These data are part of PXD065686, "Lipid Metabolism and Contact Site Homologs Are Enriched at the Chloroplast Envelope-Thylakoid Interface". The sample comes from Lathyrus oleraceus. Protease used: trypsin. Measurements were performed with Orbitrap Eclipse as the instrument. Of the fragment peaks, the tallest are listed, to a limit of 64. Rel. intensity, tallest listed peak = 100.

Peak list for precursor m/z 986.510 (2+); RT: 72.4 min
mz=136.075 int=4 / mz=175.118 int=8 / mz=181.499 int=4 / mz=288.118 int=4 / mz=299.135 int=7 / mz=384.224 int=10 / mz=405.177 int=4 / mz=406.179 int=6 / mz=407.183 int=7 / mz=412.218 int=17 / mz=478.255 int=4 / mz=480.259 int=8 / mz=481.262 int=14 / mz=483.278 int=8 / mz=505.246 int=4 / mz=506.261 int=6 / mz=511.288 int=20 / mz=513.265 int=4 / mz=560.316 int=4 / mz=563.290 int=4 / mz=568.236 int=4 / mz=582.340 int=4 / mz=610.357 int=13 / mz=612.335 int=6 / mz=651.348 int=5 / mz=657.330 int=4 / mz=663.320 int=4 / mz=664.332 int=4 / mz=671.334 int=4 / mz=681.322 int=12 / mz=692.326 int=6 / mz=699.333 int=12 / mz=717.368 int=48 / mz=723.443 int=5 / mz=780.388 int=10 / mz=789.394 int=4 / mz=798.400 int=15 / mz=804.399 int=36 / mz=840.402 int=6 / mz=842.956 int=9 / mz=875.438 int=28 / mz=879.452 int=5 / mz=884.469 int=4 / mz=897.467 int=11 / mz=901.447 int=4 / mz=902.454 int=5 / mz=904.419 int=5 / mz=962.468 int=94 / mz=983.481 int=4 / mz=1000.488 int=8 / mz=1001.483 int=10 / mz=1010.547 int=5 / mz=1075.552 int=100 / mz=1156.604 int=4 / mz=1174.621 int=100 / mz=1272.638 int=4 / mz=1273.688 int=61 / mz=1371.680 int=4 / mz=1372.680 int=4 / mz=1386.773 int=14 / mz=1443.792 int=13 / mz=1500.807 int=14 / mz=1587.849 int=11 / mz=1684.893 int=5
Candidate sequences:
* ADTPSGGLVVISASPGGPAYR (confidence 99%)
PTMs: none; Share of listed intensity explained: 78%; Backbone bonds with an ion: 14 of 20; From protein: C-terminal processing peptidase (KIW84_063777, A0A9D4WAS5); Position in protein: 207-227; Neutral mass: 1971.005 Da
Assignments:
y11	1075.552
y12	1174.621
y10	962.468
y13	1273.688
y7	717.368
y8	804.399
y9	875.438
int PSGGLV	511.288
int PSGGL	412.218
b9	798.400
y16	1500.807
y14	1386.773
y15	1443.792
b8-H2O	681.322
b8	699.333
y17	1587.849
b10	897.467
b9-H2O	780.388
y18²⁺	842.956
y1	175.118
int PSGG	299.135
y18	1684.893
b10-H2O	879.452
b11	1010.547
a8	671.334
b3	288.118
imm Y	136.075
b7-H2O	568.236
y19-H2O²⁺	884.469
y5	563.290
y12-H2O	1156.604